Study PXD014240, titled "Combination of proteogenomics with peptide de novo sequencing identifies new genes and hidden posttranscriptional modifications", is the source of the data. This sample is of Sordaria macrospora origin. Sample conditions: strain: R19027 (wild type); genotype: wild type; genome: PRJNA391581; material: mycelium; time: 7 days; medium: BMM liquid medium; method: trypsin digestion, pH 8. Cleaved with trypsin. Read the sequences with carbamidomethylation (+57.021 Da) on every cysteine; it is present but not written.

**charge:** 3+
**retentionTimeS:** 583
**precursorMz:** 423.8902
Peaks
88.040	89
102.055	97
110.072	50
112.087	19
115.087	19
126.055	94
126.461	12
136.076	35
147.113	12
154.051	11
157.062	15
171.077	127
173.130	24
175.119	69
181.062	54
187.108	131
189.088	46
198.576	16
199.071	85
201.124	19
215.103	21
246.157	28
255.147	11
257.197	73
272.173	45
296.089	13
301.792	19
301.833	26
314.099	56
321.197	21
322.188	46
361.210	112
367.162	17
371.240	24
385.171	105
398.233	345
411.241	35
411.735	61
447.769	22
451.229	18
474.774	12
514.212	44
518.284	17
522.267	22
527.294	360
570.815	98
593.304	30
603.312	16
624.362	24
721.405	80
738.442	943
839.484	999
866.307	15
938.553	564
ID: ESDVTPNRVPR
Estimated probability: 99%
Mods: none
Precursor mass error: +1.1 ppm
Bonds covered: 9 of 10
Source protein: Uncharacterized protein (SMACR_04368, A0A8S8ZEX7)
Residues: 74-84
Taxon: Sordaria macrospora
Peak assignments:
* 175.119 = y1
* 272.173 = y2
* 371.240 = y3
* 321.197 = y5++
* 738.442 = y6
* 839.484 = y7
* 938.553 = y8
* 527.294 = y9++
* 570.815 = y10++
* 255.147 = y2-NH3
* 624.362 = y5-NH3
* 721.405 = y6-NH3
* 361.210 = y6-NH3++
* 411.241 = y7-H2O++
* 411.735 = y7-NH3++
* 518.284 = y9-H2O++
* 199.071 = b2-H2O
* 314.099 = b3-H2O
* 514.212 = b5-H2O
* 102.055 = a1
* 189.088 = a2
* 173.130 = VT-CO internal
* 187.108 = DV-CO internal
* 201.124 = VT internal
* 215.103 = DV internal
* 88.040 = imm D
* 112.087 = imm R-NH3